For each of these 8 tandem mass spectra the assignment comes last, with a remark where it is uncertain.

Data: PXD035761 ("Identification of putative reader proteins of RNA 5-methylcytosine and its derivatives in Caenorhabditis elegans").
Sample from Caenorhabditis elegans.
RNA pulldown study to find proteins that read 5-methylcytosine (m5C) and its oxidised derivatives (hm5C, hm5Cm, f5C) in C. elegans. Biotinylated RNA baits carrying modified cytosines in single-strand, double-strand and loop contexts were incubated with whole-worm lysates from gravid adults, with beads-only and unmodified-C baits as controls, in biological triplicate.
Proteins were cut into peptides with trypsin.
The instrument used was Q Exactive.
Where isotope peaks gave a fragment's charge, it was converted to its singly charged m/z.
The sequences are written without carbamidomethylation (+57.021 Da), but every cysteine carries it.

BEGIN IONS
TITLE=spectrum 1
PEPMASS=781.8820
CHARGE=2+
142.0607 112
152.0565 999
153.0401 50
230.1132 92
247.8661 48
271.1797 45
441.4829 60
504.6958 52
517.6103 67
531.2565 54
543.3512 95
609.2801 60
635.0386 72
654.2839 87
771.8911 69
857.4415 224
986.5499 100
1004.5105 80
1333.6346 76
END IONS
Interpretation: TQNSGAFGALTDQPR (prob. 60%)
Fragment assignments: b2 = 230.1132, y8 = 857.4415, y9 = 1004.5105, y13 = 1333.6346

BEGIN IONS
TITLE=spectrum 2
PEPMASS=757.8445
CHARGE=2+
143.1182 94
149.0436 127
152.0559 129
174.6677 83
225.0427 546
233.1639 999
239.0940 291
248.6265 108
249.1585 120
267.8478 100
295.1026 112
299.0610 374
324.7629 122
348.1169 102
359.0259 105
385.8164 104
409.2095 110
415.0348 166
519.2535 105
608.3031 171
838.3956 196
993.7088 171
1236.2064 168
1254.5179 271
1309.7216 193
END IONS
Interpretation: FLDDWETAQFDK (prob. 90%)
Formula: C70H95N15O23
Precursor mass error: +1.3 ppm
Order not shown by the fragments: F1-L2, D3-W5, E6-T7, A8-Q9, F10-K12
Fragment assignments: a2 = 233.1639, y3 = 409.2095, y4-18 = 519.2535, y5 = 608.3031, y7 = 838.3956, y10 = 1254.5179

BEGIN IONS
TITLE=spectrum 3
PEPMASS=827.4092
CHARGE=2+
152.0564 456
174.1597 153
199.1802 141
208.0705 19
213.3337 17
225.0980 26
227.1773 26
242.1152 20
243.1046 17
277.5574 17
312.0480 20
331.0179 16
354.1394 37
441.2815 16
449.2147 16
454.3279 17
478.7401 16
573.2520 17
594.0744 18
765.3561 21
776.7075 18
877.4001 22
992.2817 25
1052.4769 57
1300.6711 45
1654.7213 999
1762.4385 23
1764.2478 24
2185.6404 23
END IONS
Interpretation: SHEPLTDWGEIIEK (prob. 60%)
Fragment assignments: b2 = 225.0980, b3 = 354.1394, y11 = 1300.6711

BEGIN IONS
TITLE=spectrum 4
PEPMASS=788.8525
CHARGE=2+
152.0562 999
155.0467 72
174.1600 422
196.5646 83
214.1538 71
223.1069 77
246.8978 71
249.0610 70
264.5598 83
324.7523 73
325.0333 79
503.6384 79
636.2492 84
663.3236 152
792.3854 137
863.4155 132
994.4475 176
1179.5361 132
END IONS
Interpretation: YSFANMAELDNSSK (prob. 90%)
Formula: C67H101N17O25S
Precursor mass error: +1.9 ppm
Order not shown by the fragments: Y1-F3, A4-N5, L9-K14
Fragment assignments: a2 = 223.1069, y6 = 663.3236, y7 = 792.3854, y8 = 863.4155, y9 = 994.4475, y11 = 1179.5361

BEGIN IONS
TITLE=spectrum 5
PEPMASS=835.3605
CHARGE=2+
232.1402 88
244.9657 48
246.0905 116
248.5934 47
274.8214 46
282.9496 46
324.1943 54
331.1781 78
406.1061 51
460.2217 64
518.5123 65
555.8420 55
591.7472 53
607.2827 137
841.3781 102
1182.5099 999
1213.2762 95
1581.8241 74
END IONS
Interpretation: MGGLEPEDAYPYDGR (prob. 90%)
Formula: C72H104N18O26S
Precursor mass error: -1.5 ppm
Order not shown by the fragments: M1-G3, L4-E5, P6-D8, A9-Y10, P11-D13, G14-R15
Fragment assignments: y2 = 232.1402, b3 = 246.0905, y10^2 = 591.7472, y5 = 607.2827, y7 = 841.3781, y10 = 1182.5099

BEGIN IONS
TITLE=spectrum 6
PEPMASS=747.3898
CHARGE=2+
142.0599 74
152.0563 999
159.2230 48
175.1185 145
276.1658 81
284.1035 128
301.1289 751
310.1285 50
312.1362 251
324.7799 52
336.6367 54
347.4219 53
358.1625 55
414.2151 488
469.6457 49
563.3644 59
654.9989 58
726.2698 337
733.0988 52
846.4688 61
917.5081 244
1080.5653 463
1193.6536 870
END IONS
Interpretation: YHLYALDQTTLR (prob. 90%)
Formula: C68H104N18O20
Precursor mass error: -1.6 ppm
Order not shown by the fragments: Y1-H2, L6-L11
Fragment assignments: y1 = 175.1185, b2 = 301.1289, b3 = 414.2151, y7 = 846.4688, y8 = 917.5081, y9 = 1080.5653, y10 = 1193.6536

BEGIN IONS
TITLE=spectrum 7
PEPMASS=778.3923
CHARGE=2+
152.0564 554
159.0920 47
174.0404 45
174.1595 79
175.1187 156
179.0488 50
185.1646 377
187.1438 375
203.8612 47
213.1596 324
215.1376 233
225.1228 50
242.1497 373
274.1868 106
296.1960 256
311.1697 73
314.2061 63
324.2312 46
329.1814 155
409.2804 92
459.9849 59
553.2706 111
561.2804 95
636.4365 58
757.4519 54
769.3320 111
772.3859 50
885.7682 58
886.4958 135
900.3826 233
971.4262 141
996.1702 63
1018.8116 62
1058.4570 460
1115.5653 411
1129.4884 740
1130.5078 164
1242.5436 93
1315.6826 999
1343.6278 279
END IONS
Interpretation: VITIASAMTDYSQR (prob. 99%)
Formula: C66H110N18O23S
Precursor mass error: -0.7 ppm
Order not shown by the fragments: V1-I2, M8-D10, Y11-Q13
Fragment assignments: y1 = 175.1187, a2 = 185.1646, IT-28 internal = 187.1438, b2 = 213.1596, IT internal = 215.1376, b3-18 = 296.1960, b3 = 314.2061, b4-18 = 409.2804, y4 = 553.2706, y7 = 900.3826, y8 = 971.4262, y9 = 1058.4570, y10 = 1129.4884, y12 = 1343.6278

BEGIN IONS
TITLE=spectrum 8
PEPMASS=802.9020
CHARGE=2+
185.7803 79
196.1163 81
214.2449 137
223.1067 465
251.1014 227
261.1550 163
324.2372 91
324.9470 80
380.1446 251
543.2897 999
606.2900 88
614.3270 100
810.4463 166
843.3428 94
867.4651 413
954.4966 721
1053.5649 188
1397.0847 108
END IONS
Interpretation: SYEATVSGPVAPNNAK (prob. 99%)
Formula: C69H109N19O25
Precursor mass error: +3.3 ppm
Order not shown by the fragments: S1-Y2, A4-T5, P9-V10, P12-K16
Fragment assignments: a2 = 223.1067, b2 = 251.1014, b3 = 380.1446, y5 = 543.2897, y6 = 614.3270, y8 = 810.4463, y9 = 867.4651, y10 = 954.4966, y11 = 1053.5649